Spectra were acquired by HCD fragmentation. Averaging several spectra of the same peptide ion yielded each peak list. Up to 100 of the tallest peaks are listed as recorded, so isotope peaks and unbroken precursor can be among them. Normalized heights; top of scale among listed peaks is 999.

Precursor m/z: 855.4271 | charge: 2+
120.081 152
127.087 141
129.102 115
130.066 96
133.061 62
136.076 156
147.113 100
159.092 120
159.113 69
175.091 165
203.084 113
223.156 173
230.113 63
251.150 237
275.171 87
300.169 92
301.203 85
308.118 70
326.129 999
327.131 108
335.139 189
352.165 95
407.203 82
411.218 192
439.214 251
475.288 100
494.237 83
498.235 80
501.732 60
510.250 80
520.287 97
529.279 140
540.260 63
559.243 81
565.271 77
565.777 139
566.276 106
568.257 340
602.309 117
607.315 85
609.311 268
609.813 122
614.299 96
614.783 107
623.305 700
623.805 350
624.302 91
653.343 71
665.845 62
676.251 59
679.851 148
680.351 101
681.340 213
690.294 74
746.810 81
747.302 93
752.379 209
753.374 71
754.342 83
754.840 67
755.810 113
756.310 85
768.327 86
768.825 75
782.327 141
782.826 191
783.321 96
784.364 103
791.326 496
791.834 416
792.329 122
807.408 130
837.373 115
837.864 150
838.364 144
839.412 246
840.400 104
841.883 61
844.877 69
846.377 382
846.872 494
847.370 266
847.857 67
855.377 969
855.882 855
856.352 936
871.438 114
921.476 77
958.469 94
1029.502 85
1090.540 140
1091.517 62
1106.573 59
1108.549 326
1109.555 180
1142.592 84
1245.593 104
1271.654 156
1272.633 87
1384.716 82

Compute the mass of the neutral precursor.
Computed: 1708.840 Da. Method: (m/z − 1.00728) × 2.

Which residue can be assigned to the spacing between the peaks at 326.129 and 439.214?
The spacing comes out at 113.085. That corresponds to leucine or isoleucine (L/I), residue mass 113.084.

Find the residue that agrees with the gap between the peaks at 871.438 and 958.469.
Taking the difference yields 87.031, in agreement with serine (S), residue mass 87.032.

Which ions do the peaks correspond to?
immonium F	120.081
immonium W	159.092
b3-H2O+	308.118
b3+	326.129
b3+ isotope	327.131
y2+	352.165
int PTAH	407.203
a4+	411.218
b4+	439.214
b10-H2O++	510.250
int PTAHI	520.287
a5+	540.260
b5+	568.257
y4+	602.309
b12-H2O++	614.299
b12++	623.305
b12++ isotope	623.805
b12++ 2nd isotope	624.302
a6+	653.343
b13++	679.851
b13++ isotope	680.351
b6+	681.340
b7+	752.379
b7+ isotope	753.374
b8+	839.412
y7+	871.438
y8+	958.469
y9+	1029.502
b11-H2O+	1090.540
b11+	1108.549
b11+ isotope	1109.555
y10+	1142.592
b12+	1245.593
y11+	1271.654
y12+	1384.716

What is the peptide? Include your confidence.
#1 MGHIELASPTAHIWF (prob. 99%)

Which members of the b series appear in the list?
b3, b4, b5, b6, b7, b8, b11, b12 and b13.